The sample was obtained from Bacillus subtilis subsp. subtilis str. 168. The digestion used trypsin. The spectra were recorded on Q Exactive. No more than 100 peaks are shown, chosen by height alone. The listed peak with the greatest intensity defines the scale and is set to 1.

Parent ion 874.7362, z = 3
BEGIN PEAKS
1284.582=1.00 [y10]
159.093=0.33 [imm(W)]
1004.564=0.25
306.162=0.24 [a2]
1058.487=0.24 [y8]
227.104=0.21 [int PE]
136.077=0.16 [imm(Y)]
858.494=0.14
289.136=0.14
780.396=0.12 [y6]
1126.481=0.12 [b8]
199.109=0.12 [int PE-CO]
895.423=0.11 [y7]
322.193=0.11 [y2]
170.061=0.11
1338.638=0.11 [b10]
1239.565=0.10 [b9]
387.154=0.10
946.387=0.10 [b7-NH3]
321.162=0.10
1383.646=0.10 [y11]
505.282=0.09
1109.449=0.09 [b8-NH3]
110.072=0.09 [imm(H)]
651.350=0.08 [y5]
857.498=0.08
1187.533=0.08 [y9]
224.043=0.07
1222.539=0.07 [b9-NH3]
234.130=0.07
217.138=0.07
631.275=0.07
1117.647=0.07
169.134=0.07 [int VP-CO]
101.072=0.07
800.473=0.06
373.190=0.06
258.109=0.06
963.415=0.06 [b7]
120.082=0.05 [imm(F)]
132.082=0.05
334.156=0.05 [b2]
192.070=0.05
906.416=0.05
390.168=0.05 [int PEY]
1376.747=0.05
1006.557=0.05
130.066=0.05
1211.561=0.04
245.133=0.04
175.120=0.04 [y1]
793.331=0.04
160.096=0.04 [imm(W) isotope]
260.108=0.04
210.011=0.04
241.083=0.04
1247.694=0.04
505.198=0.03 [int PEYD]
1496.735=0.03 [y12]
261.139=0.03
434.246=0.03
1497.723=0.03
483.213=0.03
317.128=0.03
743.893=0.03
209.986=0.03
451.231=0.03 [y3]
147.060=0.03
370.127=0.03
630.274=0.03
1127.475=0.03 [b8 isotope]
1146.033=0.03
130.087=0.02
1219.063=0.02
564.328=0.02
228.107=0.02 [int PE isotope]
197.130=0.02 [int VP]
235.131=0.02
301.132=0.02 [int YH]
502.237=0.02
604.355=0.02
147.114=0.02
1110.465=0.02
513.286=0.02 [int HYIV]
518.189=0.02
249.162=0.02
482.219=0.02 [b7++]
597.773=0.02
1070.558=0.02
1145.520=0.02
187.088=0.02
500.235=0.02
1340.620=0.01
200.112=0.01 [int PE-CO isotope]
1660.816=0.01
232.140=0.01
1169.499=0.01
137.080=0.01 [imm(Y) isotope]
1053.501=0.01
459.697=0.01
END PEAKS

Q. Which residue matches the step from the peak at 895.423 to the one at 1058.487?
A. A gap of 163.064 fits tyrosine (Y), residue mass 163.063.

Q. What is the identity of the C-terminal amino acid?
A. That is arginine (R).

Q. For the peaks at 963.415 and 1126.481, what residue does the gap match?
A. That is a gap of 163.066, so it matches tyrosine (Y) (residue mass 163.063).

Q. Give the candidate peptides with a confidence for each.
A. WFNTNYHYIVPEYDESIEFR
Probability: 99%

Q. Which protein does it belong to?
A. 5-methyltetrahydropteroyltriglutamate--homocysteine methyltransferase (metE, P80877), residues 113 to 132.

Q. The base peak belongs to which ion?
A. Peak at m/z 1284.582, assigned y10: the last 10 residues (PEYDESIEFR), charge 1+.

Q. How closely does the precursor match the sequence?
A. theoretical_mz=874.7360; error=+0.2 ppm.